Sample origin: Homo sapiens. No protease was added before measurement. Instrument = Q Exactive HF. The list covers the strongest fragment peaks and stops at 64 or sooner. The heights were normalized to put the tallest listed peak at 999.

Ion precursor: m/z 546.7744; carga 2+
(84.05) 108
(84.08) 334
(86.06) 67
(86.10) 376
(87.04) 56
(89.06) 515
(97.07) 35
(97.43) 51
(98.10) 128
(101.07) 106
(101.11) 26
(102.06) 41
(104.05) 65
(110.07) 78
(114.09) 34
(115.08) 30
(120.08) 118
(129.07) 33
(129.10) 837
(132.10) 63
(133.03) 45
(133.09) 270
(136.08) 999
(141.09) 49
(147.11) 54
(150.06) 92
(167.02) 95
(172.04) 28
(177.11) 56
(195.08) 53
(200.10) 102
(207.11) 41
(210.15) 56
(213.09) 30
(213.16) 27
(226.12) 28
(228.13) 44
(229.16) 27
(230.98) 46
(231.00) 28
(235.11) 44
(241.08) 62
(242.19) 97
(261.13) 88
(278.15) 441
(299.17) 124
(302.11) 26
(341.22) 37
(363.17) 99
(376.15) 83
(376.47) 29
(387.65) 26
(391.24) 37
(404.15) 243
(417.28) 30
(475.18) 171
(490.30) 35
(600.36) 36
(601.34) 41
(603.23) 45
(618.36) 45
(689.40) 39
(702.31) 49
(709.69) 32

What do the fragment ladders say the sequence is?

A neutral mass of 1091.534 Da follows from the precursor at m/z 546.7744 with charge 2+.

y series, C-terminal residue first, counted from water plus a proton (19.018):
y1 150.06: +131.04 = M
y2 278.15: +128.09 = K
y3 391.24: +113.09 = L/I
y4 490.30: +99.06 = V
y5 618.36: +128.06 = Q
y6 689.40: +71.04 = A
Gap between the last y ion and the whole peptide (MH+): 403.14 = an unread stretch

b ladder from the N-terminus, baseline proton = 1.007:
b2 241.08: +240.07 = tentatively C + H, order unknown
b3 404.15: +163.07 = Y
b4 475.18: +71.03 = A
b5 603.23: +128.05 = Q
b6 702.31: +99.08 = V
How far from the last b ion to MH+ minus water? 372.22 = an unread stretch

Reading, N- to C-terminus: (240.07 Da)YAQVLKM (unresolved stretches are given as masses). Any L could be I.

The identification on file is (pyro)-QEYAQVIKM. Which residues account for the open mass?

The gap of 240.07 is (pyro)-QE, calculated 240.075.
The peptide's calculated mass is 1091.532 Da.

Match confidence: very strong
Peak annotations: a1 at 84.05; immonium K-17 at 84.08; immonium L/I at 86.10; immonium Q at 101.07; immonium K at 101.11; immonium E at 102.06; immonium M at 104.05; immonium Y at 136.08; y1 at 150.06; AQ internal at 200.10; YA-28 internal at 207.11; a2 at 213.09; VI internal at 213.16; QV internal at 228.13; YA internal at 235.11; b2 at 241.08; IK internal at 242.19; y2-17 at 261.13; y2 at 278.15; AQV internal at 299.17; QVI internal at 341.22; YAQ internal at 363.17; a3 at 376.15; y3 at 391.24; b3 at 404.15; b4 at 475.18; y4 at 490.30; y5-17 at 601.34; b5 at 603.23; y5 at 618.36; y6 at 689.40; b6 at 702.31